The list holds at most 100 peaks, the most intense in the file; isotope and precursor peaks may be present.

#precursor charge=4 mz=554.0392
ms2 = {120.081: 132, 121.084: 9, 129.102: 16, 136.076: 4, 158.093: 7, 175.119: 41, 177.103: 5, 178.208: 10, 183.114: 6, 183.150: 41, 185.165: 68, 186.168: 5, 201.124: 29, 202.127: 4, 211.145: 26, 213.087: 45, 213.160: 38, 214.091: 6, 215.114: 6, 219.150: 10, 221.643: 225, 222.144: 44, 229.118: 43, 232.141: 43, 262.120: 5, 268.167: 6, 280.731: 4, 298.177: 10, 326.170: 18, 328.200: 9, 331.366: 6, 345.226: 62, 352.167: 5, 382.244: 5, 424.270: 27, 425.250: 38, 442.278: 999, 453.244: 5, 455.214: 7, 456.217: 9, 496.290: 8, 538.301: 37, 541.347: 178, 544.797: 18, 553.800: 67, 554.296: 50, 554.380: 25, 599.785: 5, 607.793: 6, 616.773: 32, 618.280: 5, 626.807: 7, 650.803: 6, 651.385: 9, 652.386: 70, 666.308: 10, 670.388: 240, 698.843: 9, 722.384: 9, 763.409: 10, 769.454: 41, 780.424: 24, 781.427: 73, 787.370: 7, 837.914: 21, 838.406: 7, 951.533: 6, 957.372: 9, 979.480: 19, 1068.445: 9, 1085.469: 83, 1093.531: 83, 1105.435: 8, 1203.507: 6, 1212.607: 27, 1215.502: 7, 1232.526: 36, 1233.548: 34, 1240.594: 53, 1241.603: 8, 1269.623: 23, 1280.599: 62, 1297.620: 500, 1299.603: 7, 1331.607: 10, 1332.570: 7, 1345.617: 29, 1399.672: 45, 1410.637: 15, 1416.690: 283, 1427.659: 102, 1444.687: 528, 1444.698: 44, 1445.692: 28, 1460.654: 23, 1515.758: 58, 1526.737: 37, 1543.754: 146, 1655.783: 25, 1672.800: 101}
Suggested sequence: VLKDEHQENFGFVEVPIGR (prob. 0.99)
Theoretical neutral mass: 2212.1277 Da
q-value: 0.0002
Protein: Uncharacterized protein LOC113496853 (LOC113496853, A0A7E5VUK9)
Residues: 255-273
Organism: Trichoplusia ni
Precursor neutral mass: 2212.128 Da
Annotated peaks: Imm-F (120.081), Imm-F isotope (121.084), y1-NH3 (158.093), y1 (175.119), int(PI-CO) (183.150), a2 (185.165), a2 isotope (186.168), int(VE-CO) (201.124), int(VE-CO) isotope (202.127), int(PI) (211.145), b2 (213.160), y2-NH3 (215.114), y4^2 (221.643), y4^2 isotope (222.144), int(VE) (229.118), y2 (232.141), int(NF) (262.120), int(PIG) (268.167), int(EVP) (326.170), y3-NH3 (328.200), y3 (345.226), int(FGF) (352.167), y4-H2O (424.270), y4-NH3 (425.250), y4 (442.278), y5 (541.347), y6 (670.388), b6 (722.384), y7 (769.454), b8 (979.480), b9 (1093.531), a10 (1212.607), b10 (1240.594), b10 isotope (1241.603), a11 (1269.623), b11-NH3 (1280.599), b11 (1297.620), a12 (1416.690), b12-NH3 (1427.659), b12 (1444.687), b12 isotope (1445.692), a13 (1515.758), b13-NH3 (1526.737), b13 (1543.754), b14-NH3 (1655.783), b14 (1672.800)

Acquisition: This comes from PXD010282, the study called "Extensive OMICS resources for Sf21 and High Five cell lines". The study covers Spodoptera frugiperda and Trichoplusia ni. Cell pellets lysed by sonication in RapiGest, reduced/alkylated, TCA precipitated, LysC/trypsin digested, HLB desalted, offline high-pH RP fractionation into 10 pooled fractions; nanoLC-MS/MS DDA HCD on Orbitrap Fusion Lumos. The sample: strain: High Five; material: cells; extract: tryptic peptides, high pH reversed-phase prefractionated; method: MaxQuant Andromeda peak list, HCD FTMS. The protein sample was treated with trypsin for digestion. The peak lists were processed by MaxQuant, which moves fragments of known charge to their 1+ m/z.